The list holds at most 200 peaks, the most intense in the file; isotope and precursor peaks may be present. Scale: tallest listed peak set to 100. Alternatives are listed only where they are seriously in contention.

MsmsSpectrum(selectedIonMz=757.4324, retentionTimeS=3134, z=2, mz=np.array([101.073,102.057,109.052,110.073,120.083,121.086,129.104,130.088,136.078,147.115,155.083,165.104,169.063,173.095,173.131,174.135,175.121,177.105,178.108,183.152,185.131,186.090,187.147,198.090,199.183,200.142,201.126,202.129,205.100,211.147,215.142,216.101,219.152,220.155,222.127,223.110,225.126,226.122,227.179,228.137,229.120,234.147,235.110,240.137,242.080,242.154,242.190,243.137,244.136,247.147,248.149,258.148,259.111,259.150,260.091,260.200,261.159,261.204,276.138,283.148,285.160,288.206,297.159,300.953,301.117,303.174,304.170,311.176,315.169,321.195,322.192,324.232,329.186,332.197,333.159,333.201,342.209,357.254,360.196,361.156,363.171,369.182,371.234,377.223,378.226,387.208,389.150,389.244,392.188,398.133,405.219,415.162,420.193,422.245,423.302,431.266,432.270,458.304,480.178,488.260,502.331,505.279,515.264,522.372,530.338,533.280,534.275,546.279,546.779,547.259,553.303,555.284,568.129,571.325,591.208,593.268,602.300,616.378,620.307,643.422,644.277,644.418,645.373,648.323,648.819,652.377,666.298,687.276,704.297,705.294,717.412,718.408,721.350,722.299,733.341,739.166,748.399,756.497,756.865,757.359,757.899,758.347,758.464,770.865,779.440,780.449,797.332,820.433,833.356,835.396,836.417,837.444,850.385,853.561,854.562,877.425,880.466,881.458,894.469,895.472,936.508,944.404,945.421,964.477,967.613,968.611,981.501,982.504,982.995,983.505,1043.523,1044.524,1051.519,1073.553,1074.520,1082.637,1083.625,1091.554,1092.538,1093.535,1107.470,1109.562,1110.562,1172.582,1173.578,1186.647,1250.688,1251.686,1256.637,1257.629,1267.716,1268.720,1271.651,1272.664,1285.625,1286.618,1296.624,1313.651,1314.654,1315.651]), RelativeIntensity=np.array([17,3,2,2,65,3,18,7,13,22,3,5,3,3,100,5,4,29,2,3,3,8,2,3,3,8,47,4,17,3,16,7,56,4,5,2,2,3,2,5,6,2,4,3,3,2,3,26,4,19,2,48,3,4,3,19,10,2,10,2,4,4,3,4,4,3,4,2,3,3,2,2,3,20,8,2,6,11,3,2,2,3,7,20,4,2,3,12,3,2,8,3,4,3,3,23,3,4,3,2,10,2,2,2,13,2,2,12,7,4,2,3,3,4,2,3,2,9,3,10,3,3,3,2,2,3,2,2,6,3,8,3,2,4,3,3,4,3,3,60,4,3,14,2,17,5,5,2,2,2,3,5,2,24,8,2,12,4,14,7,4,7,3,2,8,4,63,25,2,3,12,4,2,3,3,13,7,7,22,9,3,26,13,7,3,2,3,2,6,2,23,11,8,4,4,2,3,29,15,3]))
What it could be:
- FVGQDNPILVVANK 99%
PTMs: none
Precursor mass error: +13.3 ppm
Share of listed intensity explained: 26%
Backbone bonds with an ion: 11 of 13
Measured neutral mass: 1512.850 Da
Fragment annotation:
imm. Q 101.073
imm. F 120.083
imm. F iso1 121.086
y1-H2O 129.104
y1-NH3 130.088
y1 147.115
a2 219.152
a2 iso1 220.155
b2 247.147
b2 iso1 248.149
y2 261.159
internal VGQ 285.160
internal GQD 301.117
b3 304.170
y3-NH3 315.169
internal PIL 324.232
y3 332.197
y3 iso1 333.201
internal GQDN 415.162
internal PILV 423.302
y4 431.266
y4 iso1 432.270
internal PILVV 522.372
y5 530.338
b5 547.259
y6 643.422
b6-NH3 644.277
y8 853.561
y8 iso1 854.562
y9 967.613
y9 iso1 968.611
y10 1082.637
y12-NH3 1250.688
y12-NH3 iso1 1251.686
y12 1267.716
y12 iso1 1268.720
Probably co-isolated: SLGFQSDYNLELK, 2+, precursor 757.39. Ions: b2 201.126, b3 258.148, y2 260.200, y3 389.244, b4 405.219, y4 502.331, b5 533.280, y5 616.378, b6 620.307, y6 779.440, y7 894.469, y8 981.501, y9 1109.562, y10 1256.637, y11 1313.651

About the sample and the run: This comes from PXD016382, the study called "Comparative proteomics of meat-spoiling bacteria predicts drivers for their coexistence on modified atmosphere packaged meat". Recorded for this sample: material: bacterial cells; medium: meat simulation medium; time: exponential growth phase. Proteins were cut into peptides with trypsin. The instrument in this experiment was Q Exactive HF-X; ions were fragmented by HCD.